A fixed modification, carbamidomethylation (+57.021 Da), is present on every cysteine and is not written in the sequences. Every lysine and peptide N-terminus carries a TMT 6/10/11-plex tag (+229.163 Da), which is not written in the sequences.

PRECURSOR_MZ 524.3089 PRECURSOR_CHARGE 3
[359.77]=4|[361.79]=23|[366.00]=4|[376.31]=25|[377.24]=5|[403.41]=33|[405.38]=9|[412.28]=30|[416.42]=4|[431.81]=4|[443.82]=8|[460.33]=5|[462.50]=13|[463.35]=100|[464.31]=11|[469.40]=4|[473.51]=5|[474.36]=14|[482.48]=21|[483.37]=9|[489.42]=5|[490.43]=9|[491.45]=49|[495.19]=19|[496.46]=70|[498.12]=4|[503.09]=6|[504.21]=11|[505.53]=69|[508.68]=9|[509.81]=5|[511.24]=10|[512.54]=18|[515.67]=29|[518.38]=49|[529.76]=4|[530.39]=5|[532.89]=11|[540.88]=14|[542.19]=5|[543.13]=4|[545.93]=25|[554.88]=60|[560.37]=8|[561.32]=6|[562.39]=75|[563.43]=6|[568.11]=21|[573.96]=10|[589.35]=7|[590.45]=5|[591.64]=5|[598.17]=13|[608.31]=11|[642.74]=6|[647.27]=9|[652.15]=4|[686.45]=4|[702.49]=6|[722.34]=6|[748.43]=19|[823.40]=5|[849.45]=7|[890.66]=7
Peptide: QHINTWVSK (prob. 99%)
Mods: only the fixed ones; Intensity explained: 63%; Backbone bonds with an ion: 7 of 8; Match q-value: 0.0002
Ion assignments:
[359.77]=4 unknown|[361.79]=23 b4 2+|[366.00]=4 unknown|[376.31]=25 y1|[377.24]=5 y1 isotope|[403.41]=33 b5-H2O 2+|[405.38]=9 unknown|[412.28]=30 b5 2+|[416.42]=4 unknown|[431.81]=4 unknown|[443.82]=8 unknown|[460.33]=5 unknown|[462.50]=13 unknown|[463.35]=100 y2|[464.31]=11 y2 isotope|[469.40]=4 unknown|[473.51]=5 unknown|[474.36]=14 unknown|[482.48]=21 y6 2+|[483.37]=9 unknown|[489.42]=5 unknown|[490.43]=9 unknown|[491.45]=49 unknown|[495.19]=19 b2|[496.46]=70 b6-H2O 2+|[498.12]=4 unknown|[503.09]=6 unknown|[504.21]=11 unknown|[505.53]=69 b6 2+|[508.68]=9 unknown|[509.81]=5 unknown|[511.24]=10 unknown|[512.54]=18 unknown|[515.67]=29 unknown|[518.38]=49 precursor-H2O 3+|[529.76]=4 unknown|[530.39]=5 unknown|[532.89]=11 unknown|[540.88]=14 unknown|[542.19]=5 unknown|[543.13]=4 unknown|[545.93]=25 b7-H2O 2+|[554.88]=60 b7 2+|[560.37]=8 unknown|[561.32]=6 unknown|[562.39]=75 y3|[563.43]=6 y3 isotope|[568.11]=21 unknown|[573.96]=10 unknown|[589.35]=7 unknown|[590.45]=5 unknown|[591.64]=5 unknown|[598.17]=13 unknown|[608.31]=11 b3|[642.74]=6 unknown|[647.27]=9 unknown|[652.15]=4 unknown|[686.45]=4 unknown|[702.49]=6 unknown|[722.34]=6 b4|[748.43]=19 y4|[823.40]=5 b5|[849.45]=7 y5|[890.66]=7 unknown

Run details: Sample from Mus musculus. Recorded for this sample: material: liver; strain: Collaborative Cross inbred strains (mixed); mixed: 10 Collaborative Cross mice of both sexes plus pooled reference channel. Proteolysis was carried out with trypsin. Instrument used: Orbitrap Fusion Lumos. Fragmentation used: CID. MS2 resolution: low (0.5 m/z tolerance).